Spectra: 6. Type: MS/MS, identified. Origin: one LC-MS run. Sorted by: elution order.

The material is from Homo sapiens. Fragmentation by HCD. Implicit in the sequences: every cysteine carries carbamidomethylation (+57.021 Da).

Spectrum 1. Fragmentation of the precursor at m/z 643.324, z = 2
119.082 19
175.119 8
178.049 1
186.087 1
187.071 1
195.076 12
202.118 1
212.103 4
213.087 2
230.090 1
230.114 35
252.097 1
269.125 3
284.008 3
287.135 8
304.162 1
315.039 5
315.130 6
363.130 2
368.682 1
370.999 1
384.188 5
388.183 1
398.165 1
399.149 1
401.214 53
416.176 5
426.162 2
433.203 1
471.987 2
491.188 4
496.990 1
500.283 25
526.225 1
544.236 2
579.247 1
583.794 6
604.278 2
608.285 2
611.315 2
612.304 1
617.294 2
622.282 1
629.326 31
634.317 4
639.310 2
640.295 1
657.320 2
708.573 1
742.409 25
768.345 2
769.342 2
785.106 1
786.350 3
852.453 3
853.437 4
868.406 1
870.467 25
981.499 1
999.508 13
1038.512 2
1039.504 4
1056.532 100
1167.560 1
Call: TQGEQLEVPER, 99%
Assignments: y1 at 175.119, QG internal at 186.087, GE internal at 187.071, a2 at 202.118, b2-18 at 212.103, b2-17 at 213.087, b2 at 230.114, b3-18 at 269.125, b3 at 287.135, y2 at 304.162, QGE internal at 315.130, y3-17 at 384.188, a4 at 388.183, b4-18 at 398.165, b4-17 at 399.149, y3 at 401.214, b4 at 416.176, y4 at 500.283, b5-18 at 526.225, b5 at 544.236, y10-18^2 at 583.794, y5-18 at 611.315, y5-17 at 612.304, y5 at 629.326, precursor-18^2 at 634.317, b6-18 at 639.310, b6-17 at 640.295, b6 at 657.320, y6 at 742.409, b7-18 at 768.345, b7-17 at 769.342, y7-18 at 852.453, y7-17 at 853.437, b8-17 at 868.406, y7 at 870.467, y8-18 at 981.499, y8 at 999.508, y9-18 at 1038.512, y9-17 at 1039.504, y9 at 1056.532, y10-17 at 1167.560

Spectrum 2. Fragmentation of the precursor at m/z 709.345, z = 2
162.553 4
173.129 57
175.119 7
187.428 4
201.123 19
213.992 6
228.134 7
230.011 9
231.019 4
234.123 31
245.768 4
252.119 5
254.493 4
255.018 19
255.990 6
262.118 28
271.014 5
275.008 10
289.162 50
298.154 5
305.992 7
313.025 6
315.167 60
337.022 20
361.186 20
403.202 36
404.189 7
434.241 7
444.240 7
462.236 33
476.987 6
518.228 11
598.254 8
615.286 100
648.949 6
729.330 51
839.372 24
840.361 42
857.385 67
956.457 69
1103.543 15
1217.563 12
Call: SINFVQNPNN(deam)NR, 95%
Assignments: a2 at 173.129, y1 at 175.119, b2 at 201.123, IN internal at 228.134, NF-28 internal at 234.123, NF internal at 262.118, y2 at 289.162, b3 at 315.167, NFV internal at 361.186, y3 at 404.189, a4 at 434.241, b4 at 462.236, y4 at 518.228, y5-17 at 598.254, y5 at 615.286, y6 at 729.330, y7-17 at 840.361, y7 at 857.385, y8 at 956.457, y10 at 1217.563

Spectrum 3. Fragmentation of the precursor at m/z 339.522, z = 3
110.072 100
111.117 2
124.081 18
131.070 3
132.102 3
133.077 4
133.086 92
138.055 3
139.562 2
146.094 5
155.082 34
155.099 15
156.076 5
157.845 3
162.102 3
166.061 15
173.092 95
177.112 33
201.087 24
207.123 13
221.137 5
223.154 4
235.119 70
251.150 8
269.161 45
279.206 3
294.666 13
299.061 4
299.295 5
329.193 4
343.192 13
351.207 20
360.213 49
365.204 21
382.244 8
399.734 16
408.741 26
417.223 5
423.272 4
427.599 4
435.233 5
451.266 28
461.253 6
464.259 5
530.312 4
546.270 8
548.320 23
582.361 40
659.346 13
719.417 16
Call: AEPHSLLHL, 99%
Assignments: Imm-H at 110.072, y1 at 132.102, a2 at 173.092, b2 at 201.087, PH-28 internal at 207.123, PH internal at 235.119, y2-18 at 251.150, y2 at 269.161, y6-18^2 at 351.207, y6^2 at 360.213, y3 at 382.244, y7-18^2 at 399.734, y7^2 at 408.741, PHSL internal at 435.233, HSLL internal at 451.266, y8-18^2 at 464.259, PHSLL internal at 548.320, y5 at 582.361, y6 at 719.417

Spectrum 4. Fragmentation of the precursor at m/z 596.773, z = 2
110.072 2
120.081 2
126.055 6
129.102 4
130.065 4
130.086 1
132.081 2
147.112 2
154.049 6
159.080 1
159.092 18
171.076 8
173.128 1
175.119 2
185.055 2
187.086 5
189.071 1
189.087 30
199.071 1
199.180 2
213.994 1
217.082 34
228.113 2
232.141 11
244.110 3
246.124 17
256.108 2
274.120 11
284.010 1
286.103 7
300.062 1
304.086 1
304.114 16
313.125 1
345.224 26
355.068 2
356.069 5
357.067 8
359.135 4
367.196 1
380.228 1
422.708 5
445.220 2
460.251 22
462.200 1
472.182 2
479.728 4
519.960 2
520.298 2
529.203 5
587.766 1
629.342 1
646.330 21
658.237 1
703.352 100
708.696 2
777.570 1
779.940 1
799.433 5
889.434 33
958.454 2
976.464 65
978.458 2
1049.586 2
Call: SESWGWDIGR, 99%
Assignments: Imm-W at 159.092, y1 at 175.119, a2 at 189.087, b2-18 at 199.071, b2 at 217.082, y2 at 232.141, WG internal at 244.110, SW-28 internal at 246.124, SW-18 internal at 256.108, SW internal at 274.120, b3-18 at 286.103, b3 at 304.114, y3 at 345.224, GWD internal at 359.135, y7^2 at 445.220, y4 at 460.251, b4-18 at 472.182, y8-18^2 at 479.728, b5-18 at 529.203, precursor-18^2 at 587.766, y5 at 646.330, y6 at 703.352, y7 at 889.434, y8-18 at 958.454, y8 at 976.464

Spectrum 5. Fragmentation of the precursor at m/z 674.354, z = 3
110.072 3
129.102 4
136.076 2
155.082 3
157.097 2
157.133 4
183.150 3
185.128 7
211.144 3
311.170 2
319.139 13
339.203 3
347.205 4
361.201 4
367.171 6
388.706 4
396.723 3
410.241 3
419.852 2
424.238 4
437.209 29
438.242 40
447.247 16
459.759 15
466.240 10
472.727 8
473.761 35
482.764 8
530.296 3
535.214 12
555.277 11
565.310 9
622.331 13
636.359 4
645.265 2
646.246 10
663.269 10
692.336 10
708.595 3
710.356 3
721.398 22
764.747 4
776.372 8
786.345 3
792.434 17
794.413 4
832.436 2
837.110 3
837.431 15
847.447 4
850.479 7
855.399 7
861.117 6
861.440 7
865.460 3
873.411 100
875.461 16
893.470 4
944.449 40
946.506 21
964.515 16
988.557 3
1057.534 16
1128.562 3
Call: GTHAVVGVATALAPLQTDHY, 99%
Assignments: Imm-H at 110.072, VG-28 internal at 129.102, Imm-Y at 136.076, VG internal at 157.097, AL-28 internal at 157.133, PL-28 internal at 183.150, AL internal at 185.128, PL internal at 211.144, y2 at 319.139, PLQ internal at 339.203, b8^2 at 361.201, b4 at 367.171, b9^2 at 396.723, APLQ internal at 410.241, y7^2 at 437.209, b10-18^2 at 438.242, b10^2 at 447.247, b5 at 466.240, y8^2 at 472.727, b11-18^2 at 473.761, b11^2 at 482.764, b12-18^2 at 530.296, y4 at 535.214, PLQTD internal at 555.277, b6 at 565.310, b7 at 622.331, y5-18 at 645.265, y5-17 at 646.246, y5 at 663.269, PLQTDH internal at 692.336, b8 at 721.398, b9 at 792.434, y7-18 at 855.399, y7 at 873.411, b10-18 at 875.461, b10 at 893.470, y8 at 944.449, b11-18 at 946.506, b11 at 964.515, y9 at 1057.534, y10 at 1128.562

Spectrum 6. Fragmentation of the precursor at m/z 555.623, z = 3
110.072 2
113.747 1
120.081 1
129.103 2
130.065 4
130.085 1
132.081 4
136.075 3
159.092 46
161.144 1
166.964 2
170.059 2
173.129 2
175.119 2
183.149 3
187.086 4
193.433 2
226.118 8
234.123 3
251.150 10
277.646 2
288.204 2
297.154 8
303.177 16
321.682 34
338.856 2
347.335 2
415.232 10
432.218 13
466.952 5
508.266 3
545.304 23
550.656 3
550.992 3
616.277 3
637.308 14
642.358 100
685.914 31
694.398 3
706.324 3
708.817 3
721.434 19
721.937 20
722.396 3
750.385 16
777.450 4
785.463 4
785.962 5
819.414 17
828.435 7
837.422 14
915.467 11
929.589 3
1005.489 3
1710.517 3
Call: LHAWEISWPLEQR, 99%
Assignments: Imm-H at 110.072, Imm-W at 159.092, y1 at 175.119, b2 at 251.150, y2 at 303.177, y5^2 at 321.682, y3 at 432.218, b4 at 508.266, y4 at 545.304, b5 at 637.308, y5 at 642.358, a6 at 722.396, b6 at 750.385, b7-18 at 819.414, y6 at 828.435, b7 at 837.422, y7 at 915.467, b8-18 at 1005.489